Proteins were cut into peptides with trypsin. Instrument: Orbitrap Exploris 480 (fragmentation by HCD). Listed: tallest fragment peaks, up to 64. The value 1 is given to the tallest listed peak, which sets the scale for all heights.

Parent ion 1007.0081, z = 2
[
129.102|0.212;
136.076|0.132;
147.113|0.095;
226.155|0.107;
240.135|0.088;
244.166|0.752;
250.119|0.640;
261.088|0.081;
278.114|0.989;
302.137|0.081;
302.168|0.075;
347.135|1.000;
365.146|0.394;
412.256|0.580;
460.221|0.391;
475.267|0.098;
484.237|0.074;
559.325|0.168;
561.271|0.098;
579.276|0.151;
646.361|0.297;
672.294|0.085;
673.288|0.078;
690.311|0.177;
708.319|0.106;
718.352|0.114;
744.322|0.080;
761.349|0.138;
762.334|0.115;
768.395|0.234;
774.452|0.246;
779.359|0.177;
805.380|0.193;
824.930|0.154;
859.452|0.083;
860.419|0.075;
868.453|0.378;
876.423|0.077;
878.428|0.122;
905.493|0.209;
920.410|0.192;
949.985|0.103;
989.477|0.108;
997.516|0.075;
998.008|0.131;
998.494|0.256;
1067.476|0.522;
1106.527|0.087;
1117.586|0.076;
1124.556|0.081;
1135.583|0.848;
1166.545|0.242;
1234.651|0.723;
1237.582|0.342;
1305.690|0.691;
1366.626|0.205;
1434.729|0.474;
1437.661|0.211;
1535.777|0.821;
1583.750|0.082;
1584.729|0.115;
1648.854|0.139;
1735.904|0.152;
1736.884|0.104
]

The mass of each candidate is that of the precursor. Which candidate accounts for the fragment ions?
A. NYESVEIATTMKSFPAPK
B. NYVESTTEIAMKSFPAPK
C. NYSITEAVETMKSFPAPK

Which one? C, NYSITEAVETMKSFPAPK.

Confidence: very high
Assignments:
- y1, 147.113
- y2, 244.166
- y4, 412.256
- y5, 559.325
- y6, 646.361
- y7, 774.452
- y8, 905.493
- y10, 1135.583
- y11, 1234.651
- y12, 1305.690
- y13, 1434.729
- y14, 1535.777
- y14++, 768.395
- y15, 1648.854
- y15++, 824.930
- y16, 1735.904
- y16++, 868.453
- y17++, 949.985
- b2, 278.114
- b3, 365.146
- b5, 579.276
- b6, 708.319
- b7, 779.359
- b8, 878.428
- y1-H2O, 129.102
- y2-H2O, 226.155
- y16-H2O++, 859.452
- b2-NH3, 261.088
- b3-H2O, 347.135
- b4-H2O, 460.221
- b5-H2O, 561.271
- b6-H2O, 690.311
- b7-H2O, 761.349
- b7-NH3, 762.334
- b8-H2O, 860.419
- b13-NH3, 1437.661
- b14-H2O, 1583.750
- b14-NH3, 1584.729
- b16-H2O++, 876.423
- a2, 250.119
- p-H2O++, 998.008
- p-NH3++, 998.494
- int(TEA), 302.137
- Y immonium, 136.076